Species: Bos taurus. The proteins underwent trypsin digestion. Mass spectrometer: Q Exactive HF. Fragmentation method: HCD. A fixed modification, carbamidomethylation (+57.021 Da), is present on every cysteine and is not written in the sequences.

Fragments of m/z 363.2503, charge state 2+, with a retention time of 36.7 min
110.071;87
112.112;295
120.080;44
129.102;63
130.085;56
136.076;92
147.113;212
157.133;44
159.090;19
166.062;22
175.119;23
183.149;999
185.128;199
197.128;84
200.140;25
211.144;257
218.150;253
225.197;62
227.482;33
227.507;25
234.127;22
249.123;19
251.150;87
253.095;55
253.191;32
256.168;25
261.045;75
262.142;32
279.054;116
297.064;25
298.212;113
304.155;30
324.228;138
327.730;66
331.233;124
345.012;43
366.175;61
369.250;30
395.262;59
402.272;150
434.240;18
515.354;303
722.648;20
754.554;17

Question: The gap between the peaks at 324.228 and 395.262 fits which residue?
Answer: Delta = 71.034; match: alanine (A) (residue mass 71.037).

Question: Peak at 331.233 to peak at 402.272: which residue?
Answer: That is a gap of 71.039, so it matches alanine (A) (residue mass 71.037).

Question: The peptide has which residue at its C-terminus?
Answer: K, lysine.

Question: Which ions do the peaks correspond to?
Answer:
147.113  y1
218.150  y2
331.233  y3
402.272  y4
515.354  y5
211.144  b2
324.228  b3
395.262  b4
129.102  y1-H2O
130.085  y1-NH3
200.140  y2-H2O
183.149  a2
157.133  internal-LA-CO
185.128  internal-LA
298.212  internal-LAL
369.250  internal-LALA

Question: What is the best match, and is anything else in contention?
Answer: LPLALAK [90%]; else PLAILAK [5%]

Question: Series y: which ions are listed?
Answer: y1, y2, y3, y4 and y5.